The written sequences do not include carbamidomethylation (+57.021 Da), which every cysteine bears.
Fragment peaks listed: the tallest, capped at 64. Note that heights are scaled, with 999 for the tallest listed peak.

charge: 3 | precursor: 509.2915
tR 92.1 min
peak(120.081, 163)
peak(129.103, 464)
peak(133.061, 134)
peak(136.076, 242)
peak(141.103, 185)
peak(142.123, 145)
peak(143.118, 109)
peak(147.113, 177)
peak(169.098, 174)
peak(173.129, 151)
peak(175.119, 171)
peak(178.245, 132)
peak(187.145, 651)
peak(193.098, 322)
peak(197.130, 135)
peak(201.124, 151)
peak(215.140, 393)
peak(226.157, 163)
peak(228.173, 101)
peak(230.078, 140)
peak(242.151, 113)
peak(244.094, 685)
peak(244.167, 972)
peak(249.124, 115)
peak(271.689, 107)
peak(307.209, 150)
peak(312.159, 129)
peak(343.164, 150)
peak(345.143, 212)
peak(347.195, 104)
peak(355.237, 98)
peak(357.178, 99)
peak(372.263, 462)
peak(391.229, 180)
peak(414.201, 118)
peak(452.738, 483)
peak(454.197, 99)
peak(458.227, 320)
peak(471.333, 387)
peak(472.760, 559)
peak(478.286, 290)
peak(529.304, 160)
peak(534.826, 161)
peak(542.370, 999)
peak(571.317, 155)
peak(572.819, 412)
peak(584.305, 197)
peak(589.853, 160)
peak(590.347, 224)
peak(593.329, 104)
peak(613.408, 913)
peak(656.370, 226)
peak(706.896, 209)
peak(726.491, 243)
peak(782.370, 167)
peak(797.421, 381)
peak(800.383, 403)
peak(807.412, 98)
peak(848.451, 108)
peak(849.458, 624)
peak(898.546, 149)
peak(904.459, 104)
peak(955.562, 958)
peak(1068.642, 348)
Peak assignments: 147.113 is y1+ +K, 244.167 is y2+ +P, 372.263 is y3+ +K, 471.333 is y4+ +V, 542.370 is y5+ +A, 271.689 is y5++, 613.408 is y6+ +A, 307.209 is y6++, 726.491 is y7+ +L, 898.546 is y9+ +GD, 955.562 is y10+ +G, 478.286 is y10++, 1068.642 is y11+ +L, 534.826 is y11++, 656.370 is y13++ +DQ, 706.896 is y14++ +T, 215.140 is b2+ +LT, 458.227 is b4+ +DQ, 571.317 is b5+ +L, 800.383 is b8+ +GGD, 129.103 is y1-H2O+, 226.157 is y2-H2O+, 355.237 is y3-NH3+, 589.853 is y12-H2O++, 590.347 is y12-NH3++, 197.130 is b2-H2O+, 312.159 is b3-H2O+, 782.370 is b8-H2O+, 187.145 is a2+, 228.173 is int. VK, 230.078 is int. GGD, 242.151 is int. QL, 244.094 is int. DQ, 343.164 is int. LGGD, 345.143 is int. TDQ, 357.178 is int. DQL, 414.201 is int. DQLG
First choice: LTDQLGGDLAAVKPK
Est. probability: 99%
Runners-up: none
Molecular formula: C67H116N18O22
Calculated mass: 1524.8512 Da
From protein: C-CAP/cofactor C-like domain-containing protein (cas-1, Q95YA9)
Location: 773-787
Organism: Caenorhabditis elegans

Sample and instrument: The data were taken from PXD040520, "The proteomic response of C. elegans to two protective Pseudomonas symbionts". This one is from Caenorhabditis elegans. Experimental condition: material: whole body; genotype: wild type; treatment: Pseudomonas lurida MYb11; time: 12 h post L4 (young adult); medium: peptone-free medium plates. The protease here was trypsin. Instrument and fragmentation method: Orbitrap Fusion Lumos, HCD.